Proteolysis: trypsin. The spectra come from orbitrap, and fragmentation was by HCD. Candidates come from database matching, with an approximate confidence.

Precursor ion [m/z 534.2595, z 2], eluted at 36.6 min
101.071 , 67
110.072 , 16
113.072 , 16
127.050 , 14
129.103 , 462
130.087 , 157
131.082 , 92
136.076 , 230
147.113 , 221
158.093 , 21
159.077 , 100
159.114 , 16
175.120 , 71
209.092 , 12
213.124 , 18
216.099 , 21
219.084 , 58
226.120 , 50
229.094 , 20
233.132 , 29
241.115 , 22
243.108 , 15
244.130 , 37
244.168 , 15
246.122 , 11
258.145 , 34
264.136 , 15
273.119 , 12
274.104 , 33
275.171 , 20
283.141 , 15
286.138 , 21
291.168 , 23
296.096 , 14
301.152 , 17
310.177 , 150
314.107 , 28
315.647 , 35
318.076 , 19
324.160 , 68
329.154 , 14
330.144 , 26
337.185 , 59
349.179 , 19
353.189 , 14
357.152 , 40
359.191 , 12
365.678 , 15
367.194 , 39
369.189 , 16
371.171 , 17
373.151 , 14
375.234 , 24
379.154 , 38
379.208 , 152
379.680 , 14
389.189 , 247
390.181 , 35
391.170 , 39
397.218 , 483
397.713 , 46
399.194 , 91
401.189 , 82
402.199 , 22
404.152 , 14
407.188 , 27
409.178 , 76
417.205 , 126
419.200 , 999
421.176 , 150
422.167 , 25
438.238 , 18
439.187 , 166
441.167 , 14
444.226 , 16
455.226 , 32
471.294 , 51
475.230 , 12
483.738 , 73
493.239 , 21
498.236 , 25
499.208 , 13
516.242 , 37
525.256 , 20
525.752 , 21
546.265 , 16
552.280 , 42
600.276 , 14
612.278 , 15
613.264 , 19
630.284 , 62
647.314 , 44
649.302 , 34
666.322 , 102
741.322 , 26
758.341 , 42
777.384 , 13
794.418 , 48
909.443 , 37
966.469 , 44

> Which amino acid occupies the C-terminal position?
That is lysine (K).

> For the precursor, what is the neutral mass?
1066.504 Da; that is (m/z − 1.00728) times 2.

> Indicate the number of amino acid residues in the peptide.
9 residues in total.

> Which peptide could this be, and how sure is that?
* TGDKNNQYK [99%]

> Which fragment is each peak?
y1-H2O = 129.103 | immonium Y = 136.076 | y1 = 147.113 | y1-NH3 = 130.087 | y2 = 310.177 | y5 = 666.322 | b2 = 159.077 | a2 = 131.082 | y8^2 = 483.738 | immonium Q = 101.071 | b6 = 630.284 | y6 = 794.418 | y6^2 = 397.713 | y8 = 966.469 | y4 = 552.280 | b7 = 758.341 | int NNQ = 357.152 | b5 = 516.242 | y7 = 909.443 | b6^2 = 315.647 | y5-NH3 = 649.302 | b3 = 274.104 | y7^2 = 455.226 | b7-NH3 = 741.322 | b5-H2O = 498.236 | b4 = 402.199 | p-NH3^2 = 525.752 | p-H2O^2 = 525.256 | b6-NH3 = 613.264 | y3 = 438.238 | int GDK = 301.152 | b6-H2O = 612.278 | b7^2 = 379.680 | y6-NH3 = 777.384

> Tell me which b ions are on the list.
b2, b3, b4, b5, b6 and b7.

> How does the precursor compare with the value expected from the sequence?
Theory gives m/z 534.2594; the error is then +0.1 ppm.